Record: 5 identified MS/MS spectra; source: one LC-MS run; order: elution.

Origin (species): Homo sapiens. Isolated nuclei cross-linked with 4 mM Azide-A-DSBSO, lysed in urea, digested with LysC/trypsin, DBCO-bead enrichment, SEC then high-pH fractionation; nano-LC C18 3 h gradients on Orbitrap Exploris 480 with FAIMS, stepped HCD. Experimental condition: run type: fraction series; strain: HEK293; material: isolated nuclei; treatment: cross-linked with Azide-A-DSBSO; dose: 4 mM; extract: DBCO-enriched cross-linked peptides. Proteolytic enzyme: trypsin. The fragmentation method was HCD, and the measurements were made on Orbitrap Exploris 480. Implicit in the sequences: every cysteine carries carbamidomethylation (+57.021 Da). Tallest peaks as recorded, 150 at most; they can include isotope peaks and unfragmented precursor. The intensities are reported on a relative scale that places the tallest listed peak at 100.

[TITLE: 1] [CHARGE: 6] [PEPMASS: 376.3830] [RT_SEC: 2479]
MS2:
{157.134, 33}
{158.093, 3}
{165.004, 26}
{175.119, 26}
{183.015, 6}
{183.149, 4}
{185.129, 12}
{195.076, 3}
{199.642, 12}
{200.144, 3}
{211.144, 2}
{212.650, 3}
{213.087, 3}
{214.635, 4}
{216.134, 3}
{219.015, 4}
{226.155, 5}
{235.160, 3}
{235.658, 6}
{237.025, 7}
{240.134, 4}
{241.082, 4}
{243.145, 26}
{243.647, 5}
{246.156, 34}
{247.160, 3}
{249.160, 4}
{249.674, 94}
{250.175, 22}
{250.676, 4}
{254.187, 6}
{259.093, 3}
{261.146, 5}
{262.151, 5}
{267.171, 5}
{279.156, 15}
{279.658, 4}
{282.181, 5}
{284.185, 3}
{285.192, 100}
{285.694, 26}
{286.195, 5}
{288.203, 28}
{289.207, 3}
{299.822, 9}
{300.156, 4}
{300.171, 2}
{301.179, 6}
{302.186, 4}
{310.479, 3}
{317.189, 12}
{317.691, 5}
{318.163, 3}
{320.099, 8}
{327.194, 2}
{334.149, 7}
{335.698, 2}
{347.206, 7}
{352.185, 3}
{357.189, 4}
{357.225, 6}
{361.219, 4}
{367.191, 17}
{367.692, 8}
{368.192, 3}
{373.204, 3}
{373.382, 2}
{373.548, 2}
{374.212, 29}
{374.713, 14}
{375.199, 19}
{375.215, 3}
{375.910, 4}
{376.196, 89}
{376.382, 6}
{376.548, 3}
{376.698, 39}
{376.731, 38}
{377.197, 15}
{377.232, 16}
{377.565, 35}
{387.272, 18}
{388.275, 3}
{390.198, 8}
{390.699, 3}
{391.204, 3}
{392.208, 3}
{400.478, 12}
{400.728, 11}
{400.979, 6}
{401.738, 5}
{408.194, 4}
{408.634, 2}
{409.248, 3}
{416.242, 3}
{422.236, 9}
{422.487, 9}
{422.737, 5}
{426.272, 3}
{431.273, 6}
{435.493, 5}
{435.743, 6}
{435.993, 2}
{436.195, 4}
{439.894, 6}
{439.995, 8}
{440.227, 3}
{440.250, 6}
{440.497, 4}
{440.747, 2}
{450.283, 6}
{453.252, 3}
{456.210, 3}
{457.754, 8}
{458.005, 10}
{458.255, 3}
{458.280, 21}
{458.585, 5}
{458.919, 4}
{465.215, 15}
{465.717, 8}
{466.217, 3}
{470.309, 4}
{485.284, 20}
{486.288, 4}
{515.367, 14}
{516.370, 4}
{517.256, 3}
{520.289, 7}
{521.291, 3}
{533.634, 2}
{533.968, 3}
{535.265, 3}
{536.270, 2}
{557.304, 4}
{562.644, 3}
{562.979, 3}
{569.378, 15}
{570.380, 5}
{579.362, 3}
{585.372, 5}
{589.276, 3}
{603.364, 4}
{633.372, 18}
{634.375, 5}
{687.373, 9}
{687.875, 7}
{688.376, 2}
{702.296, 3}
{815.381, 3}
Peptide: SKPLAASPKPAGLKESSDKVSR [strong, 90%]
Modifications: none; Elemental formula: C97H169N29O32; Theoretical neutral mass: 2252.2488 Da; Matched intensity: 15%; Cleavages seen: 9 of 21; Protein: Microtubule-associated protein 1B (MAP1B, P46821); Residues: 2265-2286; Measured neutral mass: 2252.254 Da
Ions assigned: 158.093 (y1-NH3) | 175.119 (y1) | 216.134 (b2) | 249.160 (b5(2+)) | 262.151 (y2) | 285.192 (a3) | 286.195 (a3 13C) | 361.219 (y3) | 373.382 (precursor-H2O(6+)) | 373.548 (precursor-NH3(6+)) | 376.382 (precursor(6+)) | 376.548 (precursor(6+) 13C) | 409.248 (b4-NH3) | 426.272 (b4) | 458.585 (y13(3+)) | 458.919 (y13(3+) 13C) | 533.634 (y15(3+)) | 533.968 (y15(3+) 13C) | 562.644 (y16(3+)) | 562.979 (y16(3+) 13C) | 687.373 (y13(2+)) | 687.875 (y13(2+) 13C) | 688.376 (y13(2+) 13C2)

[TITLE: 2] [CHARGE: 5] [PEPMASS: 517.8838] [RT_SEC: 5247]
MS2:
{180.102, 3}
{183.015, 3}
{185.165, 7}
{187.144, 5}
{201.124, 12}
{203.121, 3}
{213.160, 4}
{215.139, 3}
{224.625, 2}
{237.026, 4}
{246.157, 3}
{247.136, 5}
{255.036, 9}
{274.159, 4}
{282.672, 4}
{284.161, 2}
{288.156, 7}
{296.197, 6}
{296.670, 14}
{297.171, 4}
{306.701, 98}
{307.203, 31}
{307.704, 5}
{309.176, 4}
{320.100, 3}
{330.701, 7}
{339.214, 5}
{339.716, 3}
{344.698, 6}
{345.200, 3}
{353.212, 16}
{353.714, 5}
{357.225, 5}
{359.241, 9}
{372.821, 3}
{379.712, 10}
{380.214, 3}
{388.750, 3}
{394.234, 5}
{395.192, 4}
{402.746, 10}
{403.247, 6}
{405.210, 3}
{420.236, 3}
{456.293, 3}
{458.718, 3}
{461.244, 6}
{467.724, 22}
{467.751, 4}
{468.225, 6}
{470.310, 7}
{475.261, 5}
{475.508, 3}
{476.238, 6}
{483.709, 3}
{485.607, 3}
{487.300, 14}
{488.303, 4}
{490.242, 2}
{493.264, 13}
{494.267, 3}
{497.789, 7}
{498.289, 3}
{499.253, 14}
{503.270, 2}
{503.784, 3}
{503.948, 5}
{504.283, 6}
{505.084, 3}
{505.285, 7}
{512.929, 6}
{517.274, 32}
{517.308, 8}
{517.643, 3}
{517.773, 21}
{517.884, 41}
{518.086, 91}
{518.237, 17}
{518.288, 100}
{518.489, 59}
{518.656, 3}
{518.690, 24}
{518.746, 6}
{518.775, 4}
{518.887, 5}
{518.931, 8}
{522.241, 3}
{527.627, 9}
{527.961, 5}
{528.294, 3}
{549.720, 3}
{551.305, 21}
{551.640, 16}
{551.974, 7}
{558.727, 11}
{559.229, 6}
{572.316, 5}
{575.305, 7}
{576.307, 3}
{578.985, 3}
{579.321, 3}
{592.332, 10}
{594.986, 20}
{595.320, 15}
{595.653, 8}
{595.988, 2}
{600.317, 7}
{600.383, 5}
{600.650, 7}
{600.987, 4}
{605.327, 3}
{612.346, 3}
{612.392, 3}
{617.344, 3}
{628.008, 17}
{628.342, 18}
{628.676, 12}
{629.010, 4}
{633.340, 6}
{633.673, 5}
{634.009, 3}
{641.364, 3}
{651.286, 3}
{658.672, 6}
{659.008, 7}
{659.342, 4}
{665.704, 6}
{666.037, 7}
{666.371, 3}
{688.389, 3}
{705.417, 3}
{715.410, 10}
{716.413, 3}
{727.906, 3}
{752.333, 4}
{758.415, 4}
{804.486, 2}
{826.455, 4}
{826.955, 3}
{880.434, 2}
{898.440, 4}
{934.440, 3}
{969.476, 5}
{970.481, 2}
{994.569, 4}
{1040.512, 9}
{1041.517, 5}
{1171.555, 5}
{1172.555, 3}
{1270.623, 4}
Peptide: (-17.03)-QRAHVIVM(+15.99)AATNRPNSIDPALRR [strong, 90%]
Modifications: cyclisation to pyroglutamate on the N-terminus and oxidation on M8; Elemental formula: C109H185N39O32S; Theoretical neutral mass: 2584.3769 Da; Matched intensity: 46%; Cleavages seen: 8 of 22; Protein: Transitional endoplasmic reticulum ATPase (VCP, P55072); Residues: 337-359; Measured neutral mass: 2584.383 Da
Ions assigned: 288.156 (b5(2+)) | 306.701 (y5(2+)) | 307.203 (y5(2+) 13C) | 307.704 (y5(2+) 13C2) | 344.698 (b6(2+)) | 345.200 (b6(2+) 13C) | 394.234 (b7(2+)) | 467.751 (b8(2+)) | 476.238 (b4) | 503.270 (b9(2+)) | 503.948 (y13(3+)) | 504.283 (y13(3+) 13C) | 505.084 (precursor-CH4SO(5+)) | 505.285 (precursor-CH4SO(5+) 13C) | 517.884 (precursor(5+)) | 518.086 (precursor(5+) 13C) | 518.288 (precursor(5+) 13C2) | 518.489 (precursor(5+) 13C3) | 527.627 (y14(3+)) | 527.961 (y14(3+) 13C) | 528.294 (y14(3+) 13C2) | 551.305 (y15(3+)) | 551.640 (y15(3+) 13C) | 551.974 (y15(3+) 13C2) | 575.305 (b5) | 576.307 (b5 13C) | 600.317 (y16(3+)) | 600.650 (y16(3+) 13C) | 600.987 (y16(3+) 13C2) | 612.392 (y5) | 633.340 (y17(3+)) | 633.673 (y17(3+) 13C) | 634.009 (y17(3+) 13C2) | 658.672 (b18(3+)) | 659.008 (b18(3+) 13C) | 659.342 (b18(3+) 13C2) | 688.389 (b6) | 826.455 (y15(2+)) | 826.955 (y15(2+) 13C)

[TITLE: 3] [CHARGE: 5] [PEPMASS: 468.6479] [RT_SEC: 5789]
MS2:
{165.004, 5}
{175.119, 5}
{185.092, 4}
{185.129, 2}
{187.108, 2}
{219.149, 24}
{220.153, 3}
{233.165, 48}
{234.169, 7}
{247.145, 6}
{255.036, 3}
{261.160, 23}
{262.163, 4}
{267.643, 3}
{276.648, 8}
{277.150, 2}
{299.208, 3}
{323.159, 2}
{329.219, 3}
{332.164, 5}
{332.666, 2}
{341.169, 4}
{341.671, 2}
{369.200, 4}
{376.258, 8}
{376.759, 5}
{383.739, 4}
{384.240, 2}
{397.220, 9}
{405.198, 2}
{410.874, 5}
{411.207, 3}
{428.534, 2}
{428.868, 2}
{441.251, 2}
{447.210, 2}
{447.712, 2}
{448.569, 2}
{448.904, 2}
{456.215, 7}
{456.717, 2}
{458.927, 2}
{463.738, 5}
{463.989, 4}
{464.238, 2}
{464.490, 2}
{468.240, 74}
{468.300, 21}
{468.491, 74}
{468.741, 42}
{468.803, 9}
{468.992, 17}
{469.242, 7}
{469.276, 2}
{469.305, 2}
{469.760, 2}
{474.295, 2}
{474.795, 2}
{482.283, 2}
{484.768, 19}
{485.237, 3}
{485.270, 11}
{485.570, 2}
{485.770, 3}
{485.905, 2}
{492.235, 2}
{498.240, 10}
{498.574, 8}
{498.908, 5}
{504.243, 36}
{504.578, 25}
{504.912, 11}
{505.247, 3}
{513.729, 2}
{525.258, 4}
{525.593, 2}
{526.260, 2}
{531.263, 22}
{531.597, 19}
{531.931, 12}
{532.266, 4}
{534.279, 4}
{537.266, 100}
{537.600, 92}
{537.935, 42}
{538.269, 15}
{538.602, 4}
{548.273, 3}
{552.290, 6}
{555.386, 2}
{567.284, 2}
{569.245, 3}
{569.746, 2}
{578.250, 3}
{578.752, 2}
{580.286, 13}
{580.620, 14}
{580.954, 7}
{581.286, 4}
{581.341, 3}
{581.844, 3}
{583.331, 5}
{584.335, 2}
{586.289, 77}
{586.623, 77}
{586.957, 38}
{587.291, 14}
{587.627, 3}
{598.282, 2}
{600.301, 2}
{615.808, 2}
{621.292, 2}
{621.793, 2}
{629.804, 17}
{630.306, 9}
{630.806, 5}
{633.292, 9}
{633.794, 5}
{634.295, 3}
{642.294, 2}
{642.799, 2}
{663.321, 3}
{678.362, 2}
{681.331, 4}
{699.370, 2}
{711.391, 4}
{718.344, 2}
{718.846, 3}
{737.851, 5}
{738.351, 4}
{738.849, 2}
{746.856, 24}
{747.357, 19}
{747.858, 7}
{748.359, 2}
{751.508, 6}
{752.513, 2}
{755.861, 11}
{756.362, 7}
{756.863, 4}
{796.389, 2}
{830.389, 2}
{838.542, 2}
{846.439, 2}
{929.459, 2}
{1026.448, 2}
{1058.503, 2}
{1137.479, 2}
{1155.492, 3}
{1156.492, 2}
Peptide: KCENKHIANYISGIQTIGHR [strong, 90%]
Modifications: only the fixed ones; Elemental formula: C100H163N33O30S; Theoretical neutral mass: 2338.1964 Da; Matched intensity: 6%; Cleavages seen: 9 of 19; Protein: Splicing factor 3B subunit 3 (SF3B3, Q15393); Residues: 980-999; Measured neutral mass: 2338.203 Da
Ions assigned: 175.119 (y1) | 369.200 (y3) | 441.251 (y8(2+)) | 482.283 (y4) | 484.768 (y9(2+)) | 485.270 (y9(2+) 13C) | 485.770 (y9(2+) 13C2) | 548.273 (b9(2+)) | 583.331 (y5) | 584.335 (y5 13C) | 621.292 (b10-NH3(2+)) | 621.793 (b10-NH3(2+) 13C) | 629.804 (b10(2+)) | 630.306 (b10(2+) 13C) | 630.806 (b10(2+) 13C2) | 711.391 (y6)

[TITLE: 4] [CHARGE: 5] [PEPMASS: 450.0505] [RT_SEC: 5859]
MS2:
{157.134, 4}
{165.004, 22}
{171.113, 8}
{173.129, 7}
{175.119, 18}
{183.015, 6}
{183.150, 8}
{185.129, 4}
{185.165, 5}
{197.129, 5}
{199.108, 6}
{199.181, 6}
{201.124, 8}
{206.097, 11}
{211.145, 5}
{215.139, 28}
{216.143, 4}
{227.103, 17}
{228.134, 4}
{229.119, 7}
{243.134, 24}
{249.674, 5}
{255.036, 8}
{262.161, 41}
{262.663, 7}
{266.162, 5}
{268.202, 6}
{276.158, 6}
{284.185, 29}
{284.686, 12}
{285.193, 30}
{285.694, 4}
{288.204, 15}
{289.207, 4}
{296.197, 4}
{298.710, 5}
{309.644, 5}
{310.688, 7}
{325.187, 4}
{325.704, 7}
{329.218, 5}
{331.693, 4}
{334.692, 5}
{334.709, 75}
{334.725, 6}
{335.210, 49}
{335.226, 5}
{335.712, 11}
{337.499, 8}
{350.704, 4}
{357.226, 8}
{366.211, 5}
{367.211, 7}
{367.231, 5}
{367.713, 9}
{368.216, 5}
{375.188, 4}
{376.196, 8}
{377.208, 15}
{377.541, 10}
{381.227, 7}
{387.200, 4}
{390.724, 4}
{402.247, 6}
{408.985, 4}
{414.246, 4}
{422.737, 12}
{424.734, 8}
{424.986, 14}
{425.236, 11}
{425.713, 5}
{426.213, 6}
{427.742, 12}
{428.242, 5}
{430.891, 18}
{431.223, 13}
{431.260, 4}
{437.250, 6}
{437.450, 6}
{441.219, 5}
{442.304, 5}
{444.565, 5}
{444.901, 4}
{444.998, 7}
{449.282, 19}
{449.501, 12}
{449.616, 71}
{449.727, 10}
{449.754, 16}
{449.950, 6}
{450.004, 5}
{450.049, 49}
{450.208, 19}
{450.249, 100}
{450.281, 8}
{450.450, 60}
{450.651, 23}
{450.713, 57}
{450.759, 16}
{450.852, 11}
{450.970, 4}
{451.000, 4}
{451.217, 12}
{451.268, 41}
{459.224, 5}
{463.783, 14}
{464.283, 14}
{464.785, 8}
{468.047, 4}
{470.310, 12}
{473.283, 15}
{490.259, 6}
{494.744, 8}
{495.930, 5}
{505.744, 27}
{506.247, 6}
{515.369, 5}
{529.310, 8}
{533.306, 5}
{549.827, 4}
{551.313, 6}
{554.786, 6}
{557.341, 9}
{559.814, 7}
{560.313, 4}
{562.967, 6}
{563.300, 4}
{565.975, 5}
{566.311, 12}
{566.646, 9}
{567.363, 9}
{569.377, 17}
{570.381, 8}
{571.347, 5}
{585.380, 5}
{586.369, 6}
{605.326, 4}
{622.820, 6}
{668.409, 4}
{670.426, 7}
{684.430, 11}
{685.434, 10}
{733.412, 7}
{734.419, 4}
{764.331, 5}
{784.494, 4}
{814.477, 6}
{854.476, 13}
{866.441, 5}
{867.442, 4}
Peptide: HKWVPLQIDM(+15.99)KPEVPREK [strong, 90%]
Modifications: oxidation on M10; Elemental formula: C102H164N28O27S; Theoretical neutral mass: 2245.2041 Da; Matched intensity: 21%; Cleavages seen: 8 of 17; Protein: La-related protein 1 (LARP1, Q6PKG0); Residues: 250-267; Measured neutral mass: 2245.216 Da
Ions assigned: 266.162 (b2) | 276.158 (y2) | 377.208 (y9(3+)) | 377.541 (y9(3+) 13C) | 381.227 (b6(2+)) | 414.246 (y3-H2O) | 427.742 (y7(2+)) | 428.242 (y7(2+) 13C) | 437.250 (precursor-CH4SO(5+)) | 437.450 (precursor-CH4SO(5+) 13C) | 450.049 (precursor(5+)) | 450.249 (precursor(5+) 13C) | 450.450 (precursor(5+) 13C2) | 450.651 (precursor(5+) 13C3) | 495.930 (y12(3+)) | 529.310 (y4) | 533.306 (b4-H2O) | 551.313 (b4) | 565.975 (y14(3+)) | 622.820 (y10(2+)) | 854.476 (y7)

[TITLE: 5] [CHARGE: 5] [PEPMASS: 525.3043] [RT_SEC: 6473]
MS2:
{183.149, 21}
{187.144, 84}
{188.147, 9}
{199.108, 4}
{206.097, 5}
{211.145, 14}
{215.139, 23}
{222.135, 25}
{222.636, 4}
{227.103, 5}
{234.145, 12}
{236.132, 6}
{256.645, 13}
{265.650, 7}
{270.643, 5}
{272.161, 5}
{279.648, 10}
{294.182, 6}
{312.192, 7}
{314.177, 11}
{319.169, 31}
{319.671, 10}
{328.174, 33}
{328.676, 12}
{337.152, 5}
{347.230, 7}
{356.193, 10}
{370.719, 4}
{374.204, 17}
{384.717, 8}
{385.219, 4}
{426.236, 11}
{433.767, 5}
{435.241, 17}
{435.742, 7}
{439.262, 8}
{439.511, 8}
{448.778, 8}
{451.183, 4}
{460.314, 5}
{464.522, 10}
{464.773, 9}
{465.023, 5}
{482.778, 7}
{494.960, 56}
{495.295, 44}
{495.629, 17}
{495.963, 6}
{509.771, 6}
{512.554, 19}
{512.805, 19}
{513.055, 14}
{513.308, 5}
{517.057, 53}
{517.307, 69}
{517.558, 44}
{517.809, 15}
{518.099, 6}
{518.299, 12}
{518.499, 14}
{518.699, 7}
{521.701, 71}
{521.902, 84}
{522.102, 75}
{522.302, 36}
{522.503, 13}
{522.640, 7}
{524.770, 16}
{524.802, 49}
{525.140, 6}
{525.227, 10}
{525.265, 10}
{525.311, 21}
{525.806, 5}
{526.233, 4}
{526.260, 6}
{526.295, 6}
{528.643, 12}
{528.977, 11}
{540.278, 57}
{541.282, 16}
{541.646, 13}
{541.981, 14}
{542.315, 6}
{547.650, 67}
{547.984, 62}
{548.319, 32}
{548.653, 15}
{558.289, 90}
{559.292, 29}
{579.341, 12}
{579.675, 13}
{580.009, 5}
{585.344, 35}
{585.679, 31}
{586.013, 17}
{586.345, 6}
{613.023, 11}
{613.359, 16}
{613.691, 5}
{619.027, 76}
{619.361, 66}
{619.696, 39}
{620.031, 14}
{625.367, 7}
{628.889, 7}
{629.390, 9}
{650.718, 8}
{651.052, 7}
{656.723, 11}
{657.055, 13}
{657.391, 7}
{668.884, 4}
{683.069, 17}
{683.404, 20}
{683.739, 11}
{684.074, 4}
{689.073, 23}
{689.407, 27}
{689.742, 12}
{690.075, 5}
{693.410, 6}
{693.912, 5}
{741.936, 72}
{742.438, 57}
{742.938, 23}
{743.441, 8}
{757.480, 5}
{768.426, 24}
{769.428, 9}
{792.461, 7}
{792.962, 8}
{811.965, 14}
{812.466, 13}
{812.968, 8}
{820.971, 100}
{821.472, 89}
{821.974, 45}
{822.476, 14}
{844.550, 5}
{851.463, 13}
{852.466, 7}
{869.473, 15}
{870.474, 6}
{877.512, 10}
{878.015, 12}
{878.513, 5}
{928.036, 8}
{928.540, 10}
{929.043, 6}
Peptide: KASSPSPLTIGTPESQRKPSIILSK [very strong, 99%]
Modifications: none; Elemental formula: C115H200N32O37; Theoretical neutral mass: 2621.4752 Da; Matched intensity: 75%; Cleavages seen: 15 of 24; Protein: mRNA-decapping enzyme 1A (DCP1A, Q9NPI6); Residues: 520-544; Measured neutral mass: 2621.485 Da
Ions assigned: 183.149 (int. PL-CO) | 187.144 (int. LT-CO) | 188.147 (int. LT-CO 13C) | 199.108 (int. TP) | 211.145 (int. PL) | 215.139 (int. LT) | 227.103 (int. PE) | 234.145 (y2) | 236.132 (b5(2+)) | 270.643 (b6-H2O(2+)) | 272.161 (int. TIG) | 279.648 (b6(2+)) | 294.182 (int. PLT-H2O) | 312.192 (int. PLT) | 319.169 (b7-H2O(2+)) | 319.671 (b7-H2O(2+) 13C) | 328.174 (b7(2+)) | 328.676 (b7(2+) 13C) | 347.230 (y3) | 356.193 (b4-H2O) | 374.204 (b4) | 384.717 (b8(2+)) | 385.219 (b8(2+) 13C) | 426.236 (b9-H2O(2+)) | 435.241 (b9(2+)) | 435.742 (b9(2+) 13C) | 460.314 (y4) | 482.778 (b10-H2O(2+)) | 494.960 (y13(3+)) | 495.295 (y13(3+) 13C) | 495.629 (y13(3+) 13C2) | 495.963 (y13(3+) 13C3) | 521.701 (precursor-H2O(5+)) | 521.902 (precursor-NH3(5+)) | 522.102 (precursor-NH3(5+) 13C) | 522.302 (precursor-NH3(5+) 13C2) | 522.503 (precursor-NH3(5+) 13C3) | 528.643 (y14(3+)) | 528.977 (y14(3+) 13C) | 540.278 (b6-H2O) | 541.282 (b6-H2O 13C) | 547.650 (y15(3+)) | 547.984 (y15(3+) 13C) | 548.319 (y15(3+) 13C2) | 548.653 (y15(3+) 13C3) | 558.289 (b6) | 559.292 (b6 13C) | 585.344 (y16(3+)) | 585.679 (y16(3+) 13C) | 586.013 (y16(3+) 13C2) | 586.345 (y16(3+) 13C3) | 619.027 (y17(3+)) | 619.361 (y17(3+) 13C) | 619.696 (y17(3+) 13C2) | 620.031 (y17(3+) 13C3) | 628.889 (y11(2+)) | 629.390 (y11(2+) 13C) | 656.723 (y18(3+)) | 657.055 (y18(3+) 13C) | 657.391 (y18(3+) 13C2) | 689.073 (y19(3+)) | 689.407 (y19(3+) 13C) | 689.742 (y19(3+) 13C2) | 690.075 (y19(3+) 13C3) | 693.410 (y12(2+)) | 693.912 (y12(2+) 13C) | 741.936 (y13(2+)) | 742.438 (y13(2+) 13C) | 742.938 (y13(2+) 13C2) | 743.441 (y13(2+) 13C3) | 757.480 (y7) | 768.426 (b8) | 769.428 (b8 13C) | 792.461 (y14(2+)) | 792.962 (y14(2+) 13C) | 811.965 (y15-H2O(2+)) | 812.466 (y15-H2O(2+) 13C) | 812.968 (y15-H2O(2+) 13C2) | 820.971 (y15(2+)) | 821.472 (y15(2+) 13C) | 821.974 (y15(2+) 13C2) | 822.476 (y15(2+) 13C3) | 851.463 (b9-H2O) | 852.466 (b9-H2O 13C) | 869.473 (b9) | 870.474 (b9 13C) | 877.512 (y16(2+)) | 878.015 (y16(2+) 13C) | 878.513 (y16(2+) 13C2) | 928.036 (y17(2+)) | 928.540 (y17(2+) 13C) | 929.043 (y17(2+) 13C2)